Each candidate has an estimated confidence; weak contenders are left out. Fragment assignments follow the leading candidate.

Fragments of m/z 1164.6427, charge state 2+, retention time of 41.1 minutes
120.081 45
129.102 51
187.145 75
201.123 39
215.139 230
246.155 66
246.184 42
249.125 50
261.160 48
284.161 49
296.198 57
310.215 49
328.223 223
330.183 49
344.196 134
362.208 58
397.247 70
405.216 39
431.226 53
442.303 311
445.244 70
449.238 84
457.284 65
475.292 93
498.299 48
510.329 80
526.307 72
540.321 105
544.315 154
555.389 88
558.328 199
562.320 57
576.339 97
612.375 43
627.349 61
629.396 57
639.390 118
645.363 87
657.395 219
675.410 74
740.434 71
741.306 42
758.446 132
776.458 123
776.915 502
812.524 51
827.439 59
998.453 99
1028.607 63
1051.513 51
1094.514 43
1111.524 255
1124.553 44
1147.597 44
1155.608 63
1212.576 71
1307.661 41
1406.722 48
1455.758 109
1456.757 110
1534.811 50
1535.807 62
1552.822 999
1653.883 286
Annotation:
* 246.184 = y2 +VK
* 442.303 = y4 +PV
* 555.389 = y5 +L
* 812.524 = y8 +GSI
* 1028.607 = y10 +SE
* 1455.758 = y14
* 1552.822 = y15 +P
* 776.915 = y15++
* 1653.883 = y16 +T
* 827.439 = y16++
* 215.139 = b2 +TI
* 328.223 = b3 +I
* 475.292 = b4 +F
* 576.339 = b5 +T
* 675.410 = b6 +V
* 776.458 = b7 +T
* 129.102 = y1-H2O
* 1534.811 = y15-H2O
* 1535.807 = y15-NH3
* 310.215 = b3-H2O
* 457.284 = b4-H2O
* 558.328 = b5-H2O
* 657.395 = b6-H2O
* 758.446 = b7-H2O
* 187.145 = a2
* 201.123 = TV internal
* 249.125 = FT internal
* 261.160 = IF internal
* 296.198 = PVV internal
* 344.196 = IFT-H2O internal
* 362.208 = IFT internal
* 449.238 = FTVT internal
* 120.081 = imm. F
* 1456.757 = y14 isotope
Possible identities:
1. TIIFTVTPPNSESEGSILPVVK, 99%
Theoretical neutral mass: 2327.2624 Da
Intensity explained: 69%
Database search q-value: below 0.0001
Protein's organism: Cellulophaga lytica
Neutral mass: 2327.271 Da

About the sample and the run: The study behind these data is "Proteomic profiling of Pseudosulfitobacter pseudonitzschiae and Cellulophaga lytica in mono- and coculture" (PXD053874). The study's record names Cellulophaga lytica and Pseudosulfitobacter pseudonitzschiae. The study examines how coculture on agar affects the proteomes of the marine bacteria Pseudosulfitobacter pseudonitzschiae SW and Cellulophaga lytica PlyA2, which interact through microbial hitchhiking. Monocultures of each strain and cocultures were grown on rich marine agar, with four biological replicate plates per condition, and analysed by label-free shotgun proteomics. Experimental condition: material: cells from agar colonies; medium: RMAR agar (1.2% agar). The peptides come from proteins digested with trypsin. MS/MS on Orbitrap Exploris 480, fragmentation by HCD.